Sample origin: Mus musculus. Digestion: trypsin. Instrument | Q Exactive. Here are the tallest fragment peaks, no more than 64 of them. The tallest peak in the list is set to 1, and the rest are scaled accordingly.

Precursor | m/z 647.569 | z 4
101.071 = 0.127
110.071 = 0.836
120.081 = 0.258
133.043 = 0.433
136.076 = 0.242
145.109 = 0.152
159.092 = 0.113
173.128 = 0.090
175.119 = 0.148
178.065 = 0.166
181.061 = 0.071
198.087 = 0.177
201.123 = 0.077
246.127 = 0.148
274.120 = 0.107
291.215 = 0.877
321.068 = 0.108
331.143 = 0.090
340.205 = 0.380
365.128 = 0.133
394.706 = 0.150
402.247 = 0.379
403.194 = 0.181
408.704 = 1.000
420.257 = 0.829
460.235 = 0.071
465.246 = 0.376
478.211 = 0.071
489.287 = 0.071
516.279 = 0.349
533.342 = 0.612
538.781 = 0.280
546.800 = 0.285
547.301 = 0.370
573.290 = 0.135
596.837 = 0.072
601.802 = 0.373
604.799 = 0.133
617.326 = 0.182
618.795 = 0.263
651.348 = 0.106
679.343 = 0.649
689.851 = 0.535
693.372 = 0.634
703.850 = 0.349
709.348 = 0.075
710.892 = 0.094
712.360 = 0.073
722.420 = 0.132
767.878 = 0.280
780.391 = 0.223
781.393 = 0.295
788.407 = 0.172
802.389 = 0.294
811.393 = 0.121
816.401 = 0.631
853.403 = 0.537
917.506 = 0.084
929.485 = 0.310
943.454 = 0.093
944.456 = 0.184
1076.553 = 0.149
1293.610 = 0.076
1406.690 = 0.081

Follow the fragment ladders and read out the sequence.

Since the precursor at m/z 647.569 has charge 4+, its neutral mass is 2586.247 Da.

In the y series, reading runs from the C-terminus and begins at water plus a proton (19.018):
y1 291.215: +272.197 = K(+144.10)
y2 420.257: +129.042 = E
y3 533.342: +113.085 = L/I
y4 693.372: +160.030 = C(+57.02)
y5 853.403: +160.031 = C(+57.02)
Difference between MH+ and the last y ion: 1733.85 = a gap that this step does not resolve

Reading from the N-terminal end, the b series starts at a proton (1.007):
b2 403.194: +402.187 = possibly E + E, after taking off the terminal +144.10
b3 516.279: +113.085 = L/I
b4 679.343: +163.064 = Y
b5 816.401: +137.058 = H
b6 929.485: +113.084 = L/I
b7 1076.553: +147.068 = F
b9 1293.610: +217.057 = possibly C(+57.02) + G
b10 1406.690: +113.080 = L/I

Joining the ladders at b 1406.690 and y 853.403: 328.17 = a gap that this step does not resolve

Combined: [402.187 Da]LYHLF[217.057 Da]L[328.17 Da]C[Carbamidomethyl]C[Carbamidomethyl]LEK[iTRAQ4plex]. These steps give only the mass of each gap. I and L are not distinguished.

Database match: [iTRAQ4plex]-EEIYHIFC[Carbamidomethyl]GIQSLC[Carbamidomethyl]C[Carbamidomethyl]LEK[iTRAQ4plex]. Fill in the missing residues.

Gap 402.187 -> [iTRAQ4plex]-EE (402.187)
Gap 217.057 -> C[Carbamidomethyl]G (217.052)
Gap 328.17 -> QSL (328.175)
The peptide's calculated mass is 2586.252 Da.

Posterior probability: 0.99
Peak annotations: 101.071 [immonium Q]; 110.071 [immonium H]; 120.081 [immonium F]; 133.043 [immonium C(cam)]; 136.076 [immonium Y]; 145.109 [whole tag]; 173.128 [int SL-CO]; 201.123 [int SL]; 246.127 [int LC[Carbamidomethyl]-CO]; 274.120 [int LC[Carbamidomethyl]]; 291.215 [y1]; 321.068 [int C[Carbamidomethyl]C[Carbamidomethyl]]; 331.143 [int C[Carbamidomethyl]GI]; 365.128 [int FC[Carbamidomethyl]G]; 402.247 [y2-H2O]; 403.194 [b2]; 408.704 [b5++]; 420.257 [y2]; 465.246 [b6++]; 478.211 [int IFC[Carbamidomethyl]G]; 516.279 [b3]; 533.342 [y3]; 538.781 [b7++]; 618.795 [b8++]; 651.348 [a4]; 679.343 [b4]; 693.372 [y4]; 703.850 [b10++]; 767.878 [b11++]; 788.407 [a5]; 802.389 [b12-H2O++]; 811.393 [b12++]; 816.401 [b5]; 853.403 [y5]; 929.485 [b6]; 1076.553 [b7]; 1293.610 [b9]; 1406.690 [b10]